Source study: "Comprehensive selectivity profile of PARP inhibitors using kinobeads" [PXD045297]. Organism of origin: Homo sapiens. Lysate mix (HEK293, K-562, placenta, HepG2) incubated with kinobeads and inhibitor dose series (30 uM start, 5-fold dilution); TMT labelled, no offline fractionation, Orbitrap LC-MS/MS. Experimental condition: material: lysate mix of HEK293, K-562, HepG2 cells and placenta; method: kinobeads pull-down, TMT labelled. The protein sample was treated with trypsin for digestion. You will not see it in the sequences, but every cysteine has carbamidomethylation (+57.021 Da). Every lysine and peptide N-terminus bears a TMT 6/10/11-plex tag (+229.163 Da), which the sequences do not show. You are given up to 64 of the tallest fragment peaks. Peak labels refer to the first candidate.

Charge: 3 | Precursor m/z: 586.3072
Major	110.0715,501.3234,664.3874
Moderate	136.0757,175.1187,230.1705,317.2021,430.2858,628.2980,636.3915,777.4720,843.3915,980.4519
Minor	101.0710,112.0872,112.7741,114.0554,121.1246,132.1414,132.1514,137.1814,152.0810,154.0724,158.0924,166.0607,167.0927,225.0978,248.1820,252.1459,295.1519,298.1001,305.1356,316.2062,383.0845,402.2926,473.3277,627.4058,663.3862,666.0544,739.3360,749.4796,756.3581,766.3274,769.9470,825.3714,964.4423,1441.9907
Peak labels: y1 at 175.1187, y5 at 628.2980, y6 at 756.3581, y7 at 843.3915, y8 at 980.4519, b1 at 317.2021, b2 at 430.2858, b3 at 501.3234, b4 at 664.3874, b5 at 777.4720, y1-NH3 at 158.0924, y2-NH3 at 295.1519, y6-NH3 at 739.3360, y7-H2O at 825.3714, a2 at 402.2926, a3 at 473.3277, a4 at 636.3915, a5 at 749.4796, int HS at 225.0978, imm. Q at 101.0710, imm. H at 110.0715, imm. R-NH3 at 112.0872, imm. Y at 136.0757, tag ion at 230.1705
Putative peptide: SLAYIHSQGVCHR [very strong, 99%]
PTMs: only the fixed ones | Chemical formula: C73[13C]4H122N23[15N]O21S | Protein match: Glycogen synthase kinase-3 alpha (GSK3A, P49840) | Taxon: Homo sapiens | Precursor neutral mass: 1755.900 Da | Order taken from the database: G9-H12